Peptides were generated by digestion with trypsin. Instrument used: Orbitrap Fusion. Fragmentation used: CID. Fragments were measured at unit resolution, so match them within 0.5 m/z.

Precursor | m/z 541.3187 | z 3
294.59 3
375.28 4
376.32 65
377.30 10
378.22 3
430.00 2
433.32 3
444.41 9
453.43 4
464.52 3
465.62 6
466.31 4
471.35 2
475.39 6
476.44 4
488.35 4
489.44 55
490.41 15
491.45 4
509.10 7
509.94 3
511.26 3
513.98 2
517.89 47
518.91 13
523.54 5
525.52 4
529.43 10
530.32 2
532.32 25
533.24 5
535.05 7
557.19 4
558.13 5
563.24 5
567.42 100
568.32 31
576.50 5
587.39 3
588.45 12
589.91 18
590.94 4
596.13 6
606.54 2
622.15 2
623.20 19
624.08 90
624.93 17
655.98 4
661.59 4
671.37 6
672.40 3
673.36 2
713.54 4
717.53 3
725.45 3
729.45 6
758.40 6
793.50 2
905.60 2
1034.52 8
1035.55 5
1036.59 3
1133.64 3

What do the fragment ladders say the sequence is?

The 3+ precursor ion, m/z 541.3187, has neutral mass 1620.934 Da.

y series from the C-terminal end, starting value H2O + H+ (19.018):
y1 376.32: +357.30 = K(+229.16)
y2 489.44: +113.12 = L/I
y3 588.45: +99.01 = V
y4 717.53: +129.08 = E
Last y -> MH+ (whole peptide): 904.41 = an unassigned stretch

The b ions, taken from the N-terminus, build up from a proton (1.007):
b2 475.39: +474.38 = a gap consistent with M + N, after taking off the terminal +229.16
b4 671.37: +195.98 = a gap consistent with P + V
b5 758.40: +87.03 = S
b6 905.60: +147.20 = F
b7 1034.52: +128.92 = E
b8 1133.64: +99.12 = V
Spacing between the final b ion and MH+ minus water: 470.29 = a gap consistent with K(+229.16) + L/I

What the steps support is {474.38}{195.98}SFEVLK(tmt); they leave the rest open. L = Leu or Ile.

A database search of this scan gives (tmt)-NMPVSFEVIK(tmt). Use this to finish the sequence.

- (tmt)-NM: calculated 474.246, observed 474.38
- PV: calculated 196.121, observed 195.98
Calculated mass 1620.931 Da; observed 1620.934 Da.

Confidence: 99%
Fragment annotation:
y1+	376.32
y1+ 13C	377.30
b6-H2O++	444.41
y2-H2O+	471.35
b2+	475.39
y2+	489.44
y2+ 13C	490.41
b7++	517.89
b8++	567.42
y3+	588.45
b9++	624.08
b4+	671.37
b4+ 13C	672.40
y4+	717.53
b5+	758.40
b6+	905.60
b7+	1034.52
b7+ 13C	1035.55
b8+	1133.64